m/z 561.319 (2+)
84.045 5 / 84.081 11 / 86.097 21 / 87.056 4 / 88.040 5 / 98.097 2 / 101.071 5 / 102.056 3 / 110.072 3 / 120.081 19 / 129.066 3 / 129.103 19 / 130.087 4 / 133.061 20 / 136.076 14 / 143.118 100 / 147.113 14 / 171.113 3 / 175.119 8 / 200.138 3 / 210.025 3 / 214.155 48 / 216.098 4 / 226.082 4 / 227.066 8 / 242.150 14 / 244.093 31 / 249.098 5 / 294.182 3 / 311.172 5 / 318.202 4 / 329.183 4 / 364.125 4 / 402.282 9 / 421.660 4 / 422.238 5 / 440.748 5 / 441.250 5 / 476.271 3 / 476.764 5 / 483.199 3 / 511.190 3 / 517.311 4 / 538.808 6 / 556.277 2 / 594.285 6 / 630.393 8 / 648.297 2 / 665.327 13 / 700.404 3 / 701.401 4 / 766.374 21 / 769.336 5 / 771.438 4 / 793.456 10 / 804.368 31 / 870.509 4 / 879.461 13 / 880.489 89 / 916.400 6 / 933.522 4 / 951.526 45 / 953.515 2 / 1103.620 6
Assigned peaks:
175.119	y1 +R
402.282	y3 +KV
517.311	y4 +D
630.393	y5 +L
793.456	y6 +Y
880.489	y7 +S
440.748	y7 2+
951.526	y8 +A
476.271	y8 2+
171.113	b1 +(cam)-L
242.150	b2 +A
329.183	b3 +S
933.522	y8-H2O
311.172	b3-H2O
143.118	a1
214.155	a2
84.081	Imm-K-NH3
86.097	Imm-L/I
88.040	Imm-D
136.076	Imm-Y
441.250	y7 2+ 13C
Call: (cam)-LASYLDKVR
Posterior probability: 60%
Measured neutral mass: 1120.623 Da

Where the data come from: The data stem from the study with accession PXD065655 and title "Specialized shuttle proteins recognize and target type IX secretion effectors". Sample source (organism): Flavobacterium johnsoniae. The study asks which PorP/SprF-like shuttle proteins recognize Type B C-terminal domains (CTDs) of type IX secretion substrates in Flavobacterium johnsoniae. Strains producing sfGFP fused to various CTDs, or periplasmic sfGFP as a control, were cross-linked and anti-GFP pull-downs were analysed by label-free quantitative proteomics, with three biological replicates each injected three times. Proteins were proteolysed with trypsin. Mass spectrometer: Q Exactive Plus. Fragment peaks have been charge-reduced to 1+ wherever their charge could be determined.